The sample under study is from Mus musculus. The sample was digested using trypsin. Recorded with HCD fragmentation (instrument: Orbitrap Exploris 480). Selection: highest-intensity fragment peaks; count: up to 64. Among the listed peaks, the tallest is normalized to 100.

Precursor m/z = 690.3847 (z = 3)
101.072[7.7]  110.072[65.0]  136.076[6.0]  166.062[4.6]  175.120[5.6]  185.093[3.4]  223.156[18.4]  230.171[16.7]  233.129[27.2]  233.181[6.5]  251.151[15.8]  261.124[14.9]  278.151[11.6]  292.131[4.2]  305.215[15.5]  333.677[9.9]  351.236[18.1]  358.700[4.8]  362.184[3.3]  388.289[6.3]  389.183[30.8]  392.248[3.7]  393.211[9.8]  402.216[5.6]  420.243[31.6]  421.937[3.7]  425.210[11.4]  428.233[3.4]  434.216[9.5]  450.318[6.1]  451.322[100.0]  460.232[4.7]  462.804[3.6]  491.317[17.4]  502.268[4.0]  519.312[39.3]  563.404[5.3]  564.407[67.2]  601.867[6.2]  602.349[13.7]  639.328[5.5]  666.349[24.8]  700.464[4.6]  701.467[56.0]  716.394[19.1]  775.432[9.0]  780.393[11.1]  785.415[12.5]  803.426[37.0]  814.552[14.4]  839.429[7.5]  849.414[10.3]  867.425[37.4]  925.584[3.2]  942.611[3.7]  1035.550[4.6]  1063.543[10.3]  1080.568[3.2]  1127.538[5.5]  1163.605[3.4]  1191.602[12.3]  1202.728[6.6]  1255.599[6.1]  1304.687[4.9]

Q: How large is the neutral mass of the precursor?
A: 2068.132 Da, obtained as 3 × (m/z − 1.00728).

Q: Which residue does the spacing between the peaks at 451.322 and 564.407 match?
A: Difference 113.085, in line with leucine or isoleucine (L/I) (residue mass 113.084).

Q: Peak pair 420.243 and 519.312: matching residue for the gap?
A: The gap comes to 99.069. The residue that fits is valine (V), residue mass 99.068.

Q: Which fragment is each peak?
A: y1 = 451.32; y2 = 564.41; y3 = 701.47; y3^2 = 351.24; y4 = 814.55; y5 = 942.61; y7 = 1202.73; y7^2 = 601.87; b1 = 420.24; b2 = 519.31; b3 = 666.35; b4 = 780.39; b5 = 867.43; b7 = 1127.54; b8 = 1255.60; y5-NH3 = 925.58; b3-CH4SO = 602.35; b4-CH4SO = 716.39; b5-CH4SO = 803.43; b5-H2O = 849.41; b7-CH4SO = 1063.54; b8-CH4SO = 1191.60; b9-CH4SO = 1304.69; a1 = 392.25; a2 = 491.32; a5 = 839.43; int SP = 185.09; int IH-CO = 223.16; int PY-CO = 233.13; int IH = 251.15; int PY = 261.12; int YQ = 292.13; int PYQ = 389.18; int PYQI = 502.27; int PYQIH = 639.33; imm Q = 101.07; imm H = 110.07; imm Y = 136.08; whole tag = 305.22

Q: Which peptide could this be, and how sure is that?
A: [TMTpro]-DVM[Oxidation]NSPYQIHIK[TMTpro] 0.99